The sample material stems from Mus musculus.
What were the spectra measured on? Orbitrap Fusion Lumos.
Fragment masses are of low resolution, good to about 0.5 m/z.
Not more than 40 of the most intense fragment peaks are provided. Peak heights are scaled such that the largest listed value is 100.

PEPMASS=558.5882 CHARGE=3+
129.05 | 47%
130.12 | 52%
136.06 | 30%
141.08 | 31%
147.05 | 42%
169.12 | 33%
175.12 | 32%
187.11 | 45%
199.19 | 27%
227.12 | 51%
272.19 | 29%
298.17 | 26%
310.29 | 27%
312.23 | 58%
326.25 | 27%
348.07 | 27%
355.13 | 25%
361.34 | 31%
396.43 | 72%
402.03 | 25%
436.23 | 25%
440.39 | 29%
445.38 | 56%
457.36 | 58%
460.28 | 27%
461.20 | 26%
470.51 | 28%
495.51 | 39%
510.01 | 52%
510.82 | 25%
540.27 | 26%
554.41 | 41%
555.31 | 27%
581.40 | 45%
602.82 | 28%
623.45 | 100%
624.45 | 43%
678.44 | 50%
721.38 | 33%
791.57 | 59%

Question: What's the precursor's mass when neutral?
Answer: 1672.743 Da [(m/z − 1.00728) × 3].

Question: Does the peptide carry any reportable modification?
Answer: Yes, the peptide has phosphorylation on S12.

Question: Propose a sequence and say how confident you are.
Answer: EGEGPEVSPAPS[+79.9663]PGRK - 0.99

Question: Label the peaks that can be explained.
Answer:
m/z 623.45: y6-98
m/z 457.36: y4
m/z 445.38: y8^2
m/z 187.11: b2
m/z 624.45: y6-98 isotope
m/z 147.05: y1
m/z 721.38: y6
m/z 169.12: b2-18
m/z 361.34: y6^2
m/z 602.82: y11^2
m/z 326.25: y9^3
m/z 298.17: b3-18
m/z 355.13: b4-18
m/z 436.23: y8-18^2

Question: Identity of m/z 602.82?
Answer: The ion y11^2 accounts for m/z 602.82: the last 11 residues (EVSPAPSPGRK), charge 2+.

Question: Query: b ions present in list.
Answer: b2.

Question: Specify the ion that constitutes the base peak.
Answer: Peak at m/z 623.45, assigned y6-98: the last 6 residues (PSPGRK), charge 1+ after loss of phosphoric acid.